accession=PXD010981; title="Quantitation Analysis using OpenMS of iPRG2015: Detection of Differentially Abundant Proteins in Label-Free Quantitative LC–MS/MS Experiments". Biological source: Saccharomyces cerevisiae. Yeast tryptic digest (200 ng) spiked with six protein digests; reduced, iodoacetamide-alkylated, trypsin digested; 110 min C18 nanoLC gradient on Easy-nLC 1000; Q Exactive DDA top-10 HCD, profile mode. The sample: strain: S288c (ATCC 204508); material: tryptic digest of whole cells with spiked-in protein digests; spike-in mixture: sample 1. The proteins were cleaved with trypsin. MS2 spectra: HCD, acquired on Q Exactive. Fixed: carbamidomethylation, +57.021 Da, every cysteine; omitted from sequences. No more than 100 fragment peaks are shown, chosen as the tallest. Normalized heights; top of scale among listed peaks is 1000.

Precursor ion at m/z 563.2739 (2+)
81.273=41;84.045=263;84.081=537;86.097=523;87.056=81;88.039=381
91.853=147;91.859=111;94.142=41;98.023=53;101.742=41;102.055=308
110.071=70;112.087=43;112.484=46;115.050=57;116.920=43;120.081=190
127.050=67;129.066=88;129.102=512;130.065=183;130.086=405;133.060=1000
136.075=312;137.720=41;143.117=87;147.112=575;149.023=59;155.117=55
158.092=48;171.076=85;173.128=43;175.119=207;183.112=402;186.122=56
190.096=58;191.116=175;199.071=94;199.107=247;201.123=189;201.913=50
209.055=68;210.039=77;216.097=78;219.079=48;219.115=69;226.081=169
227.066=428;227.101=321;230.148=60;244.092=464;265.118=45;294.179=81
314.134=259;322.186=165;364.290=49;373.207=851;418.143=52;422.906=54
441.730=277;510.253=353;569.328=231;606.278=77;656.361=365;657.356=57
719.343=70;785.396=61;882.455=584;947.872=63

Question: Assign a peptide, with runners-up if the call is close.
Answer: {"DQPESPVPEK": "confident"}

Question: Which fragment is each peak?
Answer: imm(E-H2O) = 84.05, imm(K-NH3) = 84.08, a1 = 88.04, imm(E) = 102.06, y1-H2O = 129.10, y1-NH3 = 130.09, y1 = 147.11, a2 = 216.10, b2-H2O = 226.08, b2-NH3 = 227.07, b2 = 244.09, int. PVP = 294.18, int. PES = 314.13, y3 = 373.21, y8++ = 441.73, int. PESPV = 510.25, y5 = 569.33, y6 = 656.36, y7 = 785.40, y8 = 882.46